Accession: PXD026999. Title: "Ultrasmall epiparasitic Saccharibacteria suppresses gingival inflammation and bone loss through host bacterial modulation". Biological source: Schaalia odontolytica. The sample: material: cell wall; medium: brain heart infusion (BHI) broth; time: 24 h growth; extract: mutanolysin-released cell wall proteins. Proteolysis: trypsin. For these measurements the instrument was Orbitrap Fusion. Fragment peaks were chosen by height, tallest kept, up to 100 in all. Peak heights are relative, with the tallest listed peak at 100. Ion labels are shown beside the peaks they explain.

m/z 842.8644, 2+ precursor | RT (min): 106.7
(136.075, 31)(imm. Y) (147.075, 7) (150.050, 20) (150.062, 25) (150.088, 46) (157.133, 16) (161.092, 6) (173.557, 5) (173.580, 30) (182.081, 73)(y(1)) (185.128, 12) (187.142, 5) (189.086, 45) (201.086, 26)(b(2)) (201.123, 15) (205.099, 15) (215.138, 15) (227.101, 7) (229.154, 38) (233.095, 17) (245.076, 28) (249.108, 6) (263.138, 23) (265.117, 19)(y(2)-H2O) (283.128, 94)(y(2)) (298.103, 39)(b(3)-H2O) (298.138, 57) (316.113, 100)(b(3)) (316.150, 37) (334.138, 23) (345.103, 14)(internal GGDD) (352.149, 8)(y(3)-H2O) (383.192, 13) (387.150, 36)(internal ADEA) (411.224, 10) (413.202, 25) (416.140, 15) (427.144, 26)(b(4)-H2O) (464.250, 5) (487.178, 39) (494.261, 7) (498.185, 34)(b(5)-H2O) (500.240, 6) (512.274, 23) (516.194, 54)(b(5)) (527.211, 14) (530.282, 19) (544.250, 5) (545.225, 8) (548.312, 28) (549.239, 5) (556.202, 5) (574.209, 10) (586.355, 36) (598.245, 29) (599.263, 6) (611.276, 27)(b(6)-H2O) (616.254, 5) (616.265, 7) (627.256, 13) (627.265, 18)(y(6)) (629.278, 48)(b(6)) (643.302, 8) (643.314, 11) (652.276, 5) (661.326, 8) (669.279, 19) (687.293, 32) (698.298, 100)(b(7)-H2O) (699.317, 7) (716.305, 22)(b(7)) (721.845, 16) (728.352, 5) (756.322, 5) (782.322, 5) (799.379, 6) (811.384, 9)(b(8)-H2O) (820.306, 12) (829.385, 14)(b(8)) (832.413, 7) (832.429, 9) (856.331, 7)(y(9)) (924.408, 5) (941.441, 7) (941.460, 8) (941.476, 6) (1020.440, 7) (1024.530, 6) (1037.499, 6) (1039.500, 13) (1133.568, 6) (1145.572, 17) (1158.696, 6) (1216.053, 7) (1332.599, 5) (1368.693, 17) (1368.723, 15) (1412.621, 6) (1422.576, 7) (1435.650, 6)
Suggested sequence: EADEALSLGGDDAASTY
How sure: 99%
Not ruled out: none found
Mods: none | Precursor mass error: +1.8 ppm | Share of listed intensity explained: 41% | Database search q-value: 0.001 | Precursor neutral mass: 1683.714 Da | Termini: one end was not made by the enzyme | Order not shown by the fragments: E1-A2, E4-A5, G9-D11, D12-S15